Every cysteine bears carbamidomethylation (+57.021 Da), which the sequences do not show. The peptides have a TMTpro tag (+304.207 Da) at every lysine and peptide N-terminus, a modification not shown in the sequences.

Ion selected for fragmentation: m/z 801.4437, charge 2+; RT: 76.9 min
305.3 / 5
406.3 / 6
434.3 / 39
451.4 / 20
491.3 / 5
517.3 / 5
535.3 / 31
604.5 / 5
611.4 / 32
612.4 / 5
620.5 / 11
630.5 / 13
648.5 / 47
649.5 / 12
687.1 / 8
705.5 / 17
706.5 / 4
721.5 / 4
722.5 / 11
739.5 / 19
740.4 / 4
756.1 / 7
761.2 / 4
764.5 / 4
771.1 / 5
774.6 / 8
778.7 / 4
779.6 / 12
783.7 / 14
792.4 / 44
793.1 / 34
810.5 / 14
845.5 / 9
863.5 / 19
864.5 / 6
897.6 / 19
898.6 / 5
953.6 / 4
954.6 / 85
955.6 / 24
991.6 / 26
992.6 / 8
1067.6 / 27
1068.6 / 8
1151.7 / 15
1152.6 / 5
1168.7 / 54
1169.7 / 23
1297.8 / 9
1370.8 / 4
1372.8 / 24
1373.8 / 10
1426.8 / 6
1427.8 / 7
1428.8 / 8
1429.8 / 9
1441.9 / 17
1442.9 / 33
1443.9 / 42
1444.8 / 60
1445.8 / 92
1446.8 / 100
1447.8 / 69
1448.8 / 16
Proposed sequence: ETIGSAQCK
Estimated confidence: 99%
Next best: none in contention
Modifications: only the fixed ones
Theoretical neutral mass: 1600.8740 Da
Bond coverage: 8 of 8
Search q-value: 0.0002
Organism: Homo sapiens
Observed mass: 1600.873 Da
Matched peaks:
406.3  a(1)+
434.3  b(1)+
451.4  y(1)+
517.3  b(2)-H2O+
535.3  b(2)+
611.4  y(2)+
612.4  y(2)+ 13C
620.5  a(3)+
630.5  b(3)-H2O+
648.5  b(3)+
649.5  b(3)+ 13C
705.5  b(4)+
706.5  b(4)+ 13C
721.5  y(3)-H2O+
722.5  y(3)-NH3+
739.5  y(3)+
740.4  y(3)+ 13C
764.5  a(5)+
774.6  b(5)-H2O+
810.5  y(4)+
845.5  b(6)-H2O+
863.5  b(6)+
864.5  b(6)+ 13C
897.6  y(5)+
898.6  y(5)+ 13C
954.6  y(6)+
955.6  y(6)+ 13C
991.6  b(7)+
992.6  b(7)+ 13C
1067.6  y(7)+
1068.6  y(7)+ 13C
1151.7  b(8)+
1152.6  b(8)+ 13C
1168.7  y(8)+
1169.7  y(8)+ 13C

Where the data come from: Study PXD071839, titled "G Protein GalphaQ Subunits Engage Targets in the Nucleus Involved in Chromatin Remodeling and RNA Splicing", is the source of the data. Taxonomy: Homo sapiens. Digestion protease: trypsin. Instrument: Orbitrap Fusion, CID. Fragments were measured at unit resolution, so match them within 0.5 m/z.